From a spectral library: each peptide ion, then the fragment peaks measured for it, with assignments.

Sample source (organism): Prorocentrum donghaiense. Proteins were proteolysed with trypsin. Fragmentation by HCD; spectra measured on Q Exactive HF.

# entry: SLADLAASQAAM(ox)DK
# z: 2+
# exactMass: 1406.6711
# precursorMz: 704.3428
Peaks
116.905: 3
129.103: 5 (y1-H2O)
130.087: 4 (y1-NH3)
136.076: 13
144.335: 4
147.112: 7 (y1)
157.134: 4
170.449: 3
173.128: 100 (a2)
201.123: 79 (b2)
214.826: 3
219.940: 4
227.102: 4
229.119: 5 (int(DL))
254.149: 5 (b3-H2O)
262.139: 5 (y2)
266.149: 3
272.161: 16 (b3)
300.154: 25 (int(LAD))
304.383: 5
369.176: 15 (b4-H2O)
387.187: 26 (b4)
404.238: 4
409.174: 15 (y3)
472.272: 5
480.211: 14 (y4)
482.264: 7 (b5-H2O)
551.250: 7 (y5)
619.383: 4
702.345: 13 (y7-CH4SO)
766.333: 25 (y7)
773.377: 20 (y8-CH4SO)
819.356: 4 (y8-H2O)
837.381: 29 (y8)
844.415: 21 (y9-CH4SO)
908.420: 28 (y9)
1021.490: 5 (y10)
1136.518: 4 (y11)
1207.548: 5 (y12)
1344.624: 5
$$$$
Assignment confidence: confident

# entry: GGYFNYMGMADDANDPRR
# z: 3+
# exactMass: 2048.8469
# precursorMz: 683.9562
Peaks
104.053: 4 (imm. M)
112.087: 2 (imm. R-NH3)
113.071: 2
119.049: 2
120.081: 28 (imm. F)
129.102: 31
136.075: 100 (imm. Y)
147.112: 3
157.133: 4
175.119: 24 (y1)
185.128: 2
189.069: 3 (int(MG))
193.097: 2
197.164: 2
214.640: 4 (y3++)
217.098: 3
219.113: 3
233.092: 2
240.134: 2
250.118: 7 (a3)
254.161: 5 (int(PR))
262.118: 9 (int(FN))
267.115: 2
272.171: 9
278.113: 21 (b3)
283.143: 7
330.108: 2
347.137: 4
352.131: 2 (int(YMG))
359.134: 3
364.694: 3 (y6++)
368.240: 3
369.176: 3
375.131: 3 (int(GMAD))
375.235: 2
380.160: 3
397.185: 2 (a4)
410.260: 4 (y3-H2O)
411.245: 8 (y3-NH3)
422.207: 3 (y7++)
425.181: 5 (b4)
428.272: 54 (y3)
477.179: 3
482.260: 14
494.205: 6
500.269: 12
506.175: 2
522.199: 4 (b5-NH3)
602.207: 2
609.268: 6 (y11++)
658.383: 3
674.788: 5 (y12++)
728.386: 5
756.320: 3 (y13++)
756.824: 4 (y13++ M+1)
771.471: 2
790.271: 3
813.346: 3 (y14++)
843.404: 3 (y7)
868.523: 45
887.375: 2
921.306: 2
981.609: 7
1200.510: 2 (y11-NH3)
$$$$
Assignment confidence: confident